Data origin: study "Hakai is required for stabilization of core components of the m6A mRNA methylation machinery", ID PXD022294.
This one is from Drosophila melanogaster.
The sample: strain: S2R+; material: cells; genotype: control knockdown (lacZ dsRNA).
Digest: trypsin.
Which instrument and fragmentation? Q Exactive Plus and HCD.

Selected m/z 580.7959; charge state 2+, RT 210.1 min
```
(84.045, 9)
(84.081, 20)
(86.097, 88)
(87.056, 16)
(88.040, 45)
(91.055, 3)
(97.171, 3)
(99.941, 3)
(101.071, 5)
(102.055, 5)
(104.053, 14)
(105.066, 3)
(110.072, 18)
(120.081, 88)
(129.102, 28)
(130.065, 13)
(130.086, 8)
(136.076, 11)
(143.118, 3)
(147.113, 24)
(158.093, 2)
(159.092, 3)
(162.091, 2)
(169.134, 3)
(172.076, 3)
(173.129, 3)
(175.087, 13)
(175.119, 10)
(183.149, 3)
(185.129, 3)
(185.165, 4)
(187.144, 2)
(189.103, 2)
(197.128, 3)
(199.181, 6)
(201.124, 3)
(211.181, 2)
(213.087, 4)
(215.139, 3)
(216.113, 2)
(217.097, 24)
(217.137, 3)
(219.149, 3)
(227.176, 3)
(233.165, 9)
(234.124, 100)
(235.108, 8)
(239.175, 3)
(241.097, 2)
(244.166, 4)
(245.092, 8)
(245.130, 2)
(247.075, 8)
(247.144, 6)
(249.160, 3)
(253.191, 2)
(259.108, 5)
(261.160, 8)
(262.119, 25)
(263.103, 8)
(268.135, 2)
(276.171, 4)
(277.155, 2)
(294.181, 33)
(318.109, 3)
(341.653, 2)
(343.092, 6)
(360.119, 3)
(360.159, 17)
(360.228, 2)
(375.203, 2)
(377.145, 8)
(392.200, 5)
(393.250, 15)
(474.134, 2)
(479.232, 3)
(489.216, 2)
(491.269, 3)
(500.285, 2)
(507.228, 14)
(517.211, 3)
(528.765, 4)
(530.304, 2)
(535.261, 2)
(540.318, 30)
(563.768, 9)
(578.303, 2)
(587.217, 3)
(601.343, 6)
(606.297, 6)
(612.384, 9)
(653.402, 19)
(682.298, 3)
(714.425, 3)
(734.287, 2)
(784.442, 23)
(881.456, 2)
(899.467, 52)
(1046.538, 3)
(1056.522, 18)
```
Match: NFDMIFVFK [99%]
Modifications: none; Theoretical neutral mass: 1159.5736 Da; Precursor mass error: +3.1 ppm; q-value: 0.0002; Protein match: FACT complex subunit spt16 (dre4, Q8IRG6); Protein's organism: Drosophila melanogaster; Measured neutral mass: 1159.577 Da
Fragment matches:
84.081  imm K-NH3
86.097  imm L/I
87.056  a1
88.040  imm D
104.053  imm M
120.081  imm F
129.102  y1-H2O
130.086  y1-NH3
147.113  y1
217.137  MI-CO internal
219.149  FV-CO internal
233.165  IF-CO internal
234.124  a2
235.108  FD-CO internal
245.092  b2-NH3
245.130  MI internal
247.075  DM internal
247.144  FV internal
261.160  IF internal
262.119  b2
263.103  FD internal
276.171  y2-H2O
277.155  y2-NH3
294.181  y2
360.119  b3-NH3
360.159  DMI internal
360.228  IFV internal
377.145  b3
392.200  MIF internal
393.250  y3
491.269  MIFV internal
507.228  FDMI internal
540.318  y4
653.402  y5
784.442  y6
881.456  y7-H2O
899.467  y7
1046.538  y8